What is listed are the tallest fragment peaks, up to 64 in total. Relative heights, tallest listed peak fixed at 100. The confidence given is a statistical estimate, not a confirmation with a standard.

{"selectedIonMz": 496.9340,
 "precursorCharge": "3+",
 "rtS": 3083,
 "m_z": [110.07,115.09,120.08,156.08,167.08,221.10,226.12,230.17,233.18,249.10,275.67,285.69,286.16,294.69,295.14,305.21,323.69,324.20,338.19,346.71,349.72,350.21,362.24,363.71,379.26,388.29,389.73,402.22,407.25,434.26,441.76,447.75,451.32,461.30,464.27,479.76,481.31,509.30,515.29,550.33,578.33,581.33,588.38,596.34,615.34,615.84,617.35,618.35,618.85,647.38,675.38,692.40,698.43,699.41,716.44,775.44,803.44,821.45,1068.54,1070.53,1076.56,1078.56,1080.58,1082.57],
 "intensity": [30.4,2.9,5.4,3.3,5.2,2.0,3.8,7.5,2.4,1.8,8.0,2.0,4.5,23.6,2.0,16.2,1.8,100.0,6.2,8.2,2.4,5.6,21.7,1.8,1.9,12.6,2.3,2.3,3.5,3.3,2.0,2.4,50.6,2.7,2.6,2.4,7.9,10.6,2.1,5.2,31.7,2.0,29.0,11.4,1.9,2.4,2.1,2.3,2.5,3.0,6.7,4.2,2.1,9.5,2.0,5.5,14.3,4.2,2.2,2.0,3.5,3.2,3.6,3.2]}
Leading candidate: [TMTpro]-GFS[Phospho]PQHK[TMTpro]
ID confidence: almost certain, 99%
Cleavages seen: 6 of 6
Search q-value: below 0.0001
Source protein: Protein phosphatase 3 catalytic subunit alpha (PPP3CA, Q08209)
Organism: Homo sapiens
Observed mass: 1487.780 Da
Order not shown by the fragments: none
Fragment annotation:
- imm(H), 110.07
- imm(F), 120.08
- internal PQ, 226.12
- y2++, 294.69
- whole tag, 305.21
- y3-NH3++, 350.21
- b1+, 362.24
- y4++, 407.25
- y5-H3PO4++, 441.76
- y1+, 451.32
- p-H3PO4+++, 464.27
- a2+, 481.31
- b2+, 509.30
- y6-H3PO4++, 515.29
- b3-H3PO4+, 578.33
- y2+, 588.38
- b4-H3PO4+, 675.38
- y3-H2O+, 698.43
- y3-NH3+, 699.41
- y3+, 716.44
- b5-H3PO4+, 803.44

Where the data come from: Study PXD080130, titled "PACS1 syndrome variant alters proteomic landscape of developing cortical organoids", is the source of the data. The origin of the sample is Homo sapiens. Sample conditions: material: cortical organoids. Peptides were generated by digestion with trypsin. Instrument: Orbitrap Fusion Lumos; fragmentation: HCD.